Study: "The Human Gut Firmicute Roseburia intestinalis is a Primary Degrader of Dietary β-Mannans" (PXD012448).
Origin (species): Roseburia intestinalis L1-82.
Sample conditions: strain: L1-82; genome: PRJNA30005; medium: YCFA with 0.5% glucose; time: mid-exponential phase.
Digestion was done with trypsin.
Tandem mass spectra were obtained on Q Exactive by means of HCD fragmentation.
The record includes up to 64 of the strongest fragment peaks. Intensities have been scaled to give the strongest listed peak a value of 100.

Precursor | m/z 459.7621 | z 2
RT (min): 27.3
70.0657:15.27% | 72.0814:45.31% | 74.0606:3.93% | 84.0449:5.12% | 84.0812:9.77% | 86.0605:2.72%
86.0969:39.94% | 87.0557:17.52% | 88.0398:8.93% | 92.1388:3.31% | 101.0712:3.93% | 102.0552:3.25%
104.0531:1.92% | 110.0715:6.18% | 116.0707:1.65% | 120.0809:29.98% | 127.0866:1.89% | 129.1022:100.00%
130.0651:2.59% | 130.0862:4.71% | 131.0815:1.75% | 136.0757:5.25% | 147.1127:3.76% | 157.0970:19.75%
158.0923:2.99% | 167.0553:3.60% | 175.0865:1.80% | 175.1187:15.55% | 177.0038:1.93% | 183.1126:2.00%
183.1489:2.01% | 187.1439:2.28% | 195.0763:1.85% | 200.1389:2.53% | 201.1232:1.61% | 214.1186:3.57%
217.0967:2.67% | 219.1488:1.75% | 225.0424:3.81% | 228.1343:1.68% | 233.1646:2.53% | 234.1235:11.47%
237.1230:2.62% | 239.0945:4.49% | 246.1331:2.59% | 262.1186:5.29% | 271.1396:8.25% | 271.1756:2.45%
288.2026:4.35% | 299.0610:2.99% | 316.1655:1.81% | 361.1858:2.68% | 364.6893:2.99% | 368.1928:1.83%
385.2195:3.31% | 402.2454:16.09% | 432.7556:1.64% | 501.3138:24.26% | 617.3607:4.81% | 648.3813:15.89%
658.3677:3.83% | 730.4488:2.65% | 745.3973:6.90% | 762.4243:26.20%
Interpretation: GVNFVNLR
Estimated probability: 99%
Other possibilities: none
Modified residues: none
Chemical formula: C41H67N13O11
Calculated mass: 917.5083 Da
Bonds covered: 6 of 7
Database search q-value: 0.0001
From protein: Imidazole glycerol phosphate synthase subunit HisF (hisF, C7G6V6)
Species: Roseburia intestinalis
Residues whose order the peaks leave open: G1-V2
What each peak is:
- immonium V, 72.0814
- immonium L/I, 86.0969
- immonium N, 87.0557
- immonium F, 120.0809
- a2, 129.1022
- b2, 157.0970
- y1-NH3, 158.0923
- y1, 175.1187
- NL-CO internal, 200.1389
- VN internal, 214.1186
- NL internal, 228.1343
- NF-CO internal, 234.1235
- NF internal, 262.1186
- b3, 271.1396
- y2-NH3, 271.1756
- y2, 288.2026
- VNF internal, 361.1858
- y3-NH3, 385.2195
- y3, 402.2454
- y4, 501.3138
- y5, 648.3813
- y6-NH3, 745.3973
- y6, 762.4243